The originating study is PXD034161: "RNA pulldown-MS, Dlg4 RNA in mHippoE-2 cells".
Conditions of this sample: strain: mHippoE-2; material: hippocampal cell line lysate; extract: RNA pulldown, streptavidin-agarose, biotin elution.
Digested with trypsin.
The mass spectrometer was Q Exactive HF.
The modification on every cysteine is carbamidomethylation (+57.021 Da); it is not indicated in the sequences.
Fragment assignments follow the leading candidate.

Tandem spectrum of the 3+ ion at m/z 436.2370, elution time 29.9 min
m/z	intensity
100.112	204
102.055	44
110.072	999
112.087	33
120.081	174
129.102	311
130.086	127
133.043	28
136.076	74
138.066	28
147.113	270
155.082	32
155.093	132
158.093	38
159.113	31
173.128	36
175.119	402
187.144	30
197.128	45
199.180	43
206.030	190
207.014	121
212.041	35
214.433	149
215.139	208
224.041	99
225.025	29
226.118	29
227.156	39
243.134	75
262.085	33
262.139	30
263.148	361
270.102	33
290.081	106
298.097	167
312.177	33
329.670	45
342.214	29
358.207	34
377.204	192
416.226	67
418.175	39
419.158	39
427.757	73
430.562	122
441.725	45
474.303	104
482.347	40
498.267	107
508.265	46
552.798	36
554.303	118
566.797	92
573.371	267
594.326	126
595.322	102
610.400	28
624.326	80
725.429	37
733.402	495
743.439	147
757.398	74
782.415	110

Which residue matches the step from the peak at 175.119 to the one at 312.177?
They sit 137.058 apart, and that matches histidine (H) (residue mass 137.059).

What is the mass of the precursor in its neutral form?
By the relation M = (m/z − 1.00728) × 3, M is 1305.689 Da.

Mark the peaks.
y1 +R (175.119) | y2 +H (312.177) | y4 +EI (554.303) | y6 +LD (782.415) | b4++ (263.148) | b6++ +LD (377.204) | b7++ +E (441.725) | b8++ +I (498.267) | b9++ +H (566.797) | y1-NH3 (158.093) | b4-NH3 (508.265) | prec-NH3+++ (430.562) | E immonium (102.055) | H immonium (110.072) | R-NH3 immonium (112.087)

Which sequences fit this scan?
RRPDLDEIHR
Assignment confidence: confident, 99%
Runners-up: none found

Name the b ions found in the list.
b4, b6, b7, b8 and b9.